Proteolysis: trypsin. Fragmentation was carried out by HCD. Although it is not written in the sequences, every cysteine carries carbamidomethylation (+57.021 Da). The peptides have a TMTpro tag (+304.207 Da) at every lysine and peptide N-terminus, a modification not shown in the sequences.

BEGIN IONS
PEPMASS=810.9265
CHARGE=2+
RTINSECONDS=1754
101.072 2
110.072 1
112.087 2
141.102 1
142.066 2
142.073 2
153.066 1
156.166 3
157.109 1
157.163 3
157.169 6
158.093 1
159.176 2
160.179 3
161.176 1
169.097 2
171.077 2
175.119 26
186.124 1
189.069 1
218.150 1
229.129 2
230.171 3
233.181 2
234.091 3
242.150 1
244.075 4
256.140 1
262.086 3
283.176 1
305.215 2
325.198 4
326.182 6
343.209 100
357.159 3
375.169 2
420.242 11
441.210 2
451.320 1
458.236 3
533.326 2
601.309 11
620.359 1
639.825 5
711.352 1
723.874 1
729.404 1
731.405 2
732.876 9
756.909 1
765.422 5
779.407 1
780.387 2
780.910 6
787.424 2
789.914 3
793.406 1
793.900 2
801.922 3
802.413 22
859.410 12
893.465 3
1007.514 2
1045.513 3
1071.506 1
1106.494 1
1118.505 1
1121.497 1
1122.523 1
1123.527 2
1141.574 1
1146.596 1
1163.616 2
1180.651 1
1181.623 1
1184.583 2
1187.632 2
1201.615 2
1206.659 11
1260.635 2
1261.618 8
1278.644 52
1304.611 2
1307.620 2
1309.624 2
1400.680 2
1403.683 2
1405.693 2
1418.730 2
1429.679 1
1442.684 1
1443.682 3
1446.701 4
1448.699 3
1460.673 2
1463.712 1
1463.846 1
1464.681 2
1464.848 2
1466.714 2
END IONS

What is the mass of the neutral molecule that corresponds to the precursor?
The m/z less the proton mass (1.00728), all multiplied by 2, is 1619.838 Da.

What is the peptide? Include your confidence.
DISCLNRDPAR [0.99]

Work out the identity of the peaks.
175.119 [y1+], 343.209 [y3+], 458.236 [y4+], 1201.615 [y10+], 601.309 [y10++], 420.242 [b1+], 533.326 [b2+], 620.359 [b3+], 780.387 [b4+], 893.465 [b5+], 1007.514 [b6+], 1163.616 [b7+], 1278.644 [b8+], 639.825 [b8++], 723.874 [b10++], 157.109 [y1-H2O+], 158.093 [y1-NH3+], 229.129 [y2-NH3+], 325.198 [y3-H2O+], 326.182 [y3-NH3+], 441.210 [y4-NH3+], 711.352 [y6-NH3+], 1071.506 [y9-NH3+], 1184.583 [y10-NH3+], 1146.596 [b7-NH3+], 1260.635 [b8-H2O+], 1261.618 [b8-NH3+], 801.922 [parent-H2O++], 802.413 [parent-NH3++], 141.102 [internal PA-CO], 169.097 [internal PA], 112.087 [immonium R-NH3], 305.215 [intact tag]

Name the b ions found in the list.
b1, b2, b3, b4, b5, b6, b7, b8 and b10.

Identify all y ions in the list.
y1, y3, y4 and y10.